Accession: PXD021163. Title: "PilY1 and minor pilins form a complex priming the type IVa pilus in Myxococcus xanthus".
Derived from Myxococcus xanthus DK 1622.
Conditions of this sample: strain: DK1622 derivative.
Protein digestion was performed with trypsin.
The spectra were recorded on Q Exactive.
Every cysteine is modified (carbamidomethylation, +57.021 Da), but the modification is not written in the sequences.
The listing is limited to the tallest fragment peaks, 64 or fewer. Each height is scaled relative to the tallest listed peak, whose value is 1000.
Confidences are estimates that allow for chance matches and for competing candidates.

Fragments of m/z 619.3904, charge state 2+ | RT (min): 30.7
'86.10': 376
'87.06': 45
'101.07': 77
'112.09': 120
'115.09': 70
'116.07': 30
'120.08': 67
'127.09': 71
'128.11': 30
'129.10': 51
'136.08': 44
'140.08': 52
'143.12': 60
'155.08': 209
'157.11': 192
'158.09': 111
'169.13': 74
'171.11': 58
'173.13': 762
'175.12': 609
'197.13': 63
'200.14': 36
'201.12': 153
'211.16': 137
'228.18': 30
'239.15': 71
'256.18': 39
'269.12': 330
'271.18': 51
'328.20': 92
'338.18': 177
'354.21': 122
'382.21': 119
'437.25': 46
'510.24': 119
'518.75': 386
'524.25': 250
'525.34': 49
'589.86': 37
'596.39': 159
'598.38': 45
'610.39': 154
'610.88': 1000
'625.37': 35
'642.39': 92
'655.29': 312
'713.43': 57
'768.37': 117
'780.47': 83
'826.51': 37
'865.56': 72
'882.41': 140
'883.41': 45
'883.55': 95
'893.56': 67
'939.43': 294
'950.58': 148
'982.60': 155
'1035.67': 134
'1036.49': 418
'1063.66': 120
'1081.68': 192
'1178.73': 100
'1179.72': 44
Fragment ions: y1 at 175.12, y6 at 642.39, y7 at 713.43, y8 at 826.51, y10 at 982.60, y11 at 1081.68, b2 at 256.18, b5 at 525.34, b6 at 596.39, b8 at 780.47, b9 at 893.56, b10 at 950.58, b11 at 1063.66, y1-H2O at 157.11, y1-NH3 at 158.09, y2-NH3 at 271.18, y3-NH3 at 328.20, y6-NH3 at 625.37, b2-NH3 at 239.15, a2 at 228.18, a9 at 865.56, a11 at 1035.67, prec-H2O^2 at 610.39, prec-NH3^2 at 610.88, immonium L/I at 86.10, immonium R-NH3 at 112.09
Rank 1: RVVGLAPSIGIR
Probability correct: 99%
Chemical formula: C55H100N18O14
Theoretical neutral mass: 1236.7666 Da
Error: -0.3 ppm
Intensity explained: 45%
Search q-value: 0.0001
Species: Myxococcus xanthus
Neutral mass: 1236.766 Da
Order not shown by the fragments: V3-G4, P7-S8
Likely co-fragmented peptide: TVPGNLMGEYR (2+), giving b2 at 201.12, y2 at 338.18, y4 at 524.25, y5 at 655.29, y6 at 768.37, y7 at 882.41, y8 at 939.43, y9 at 1036.49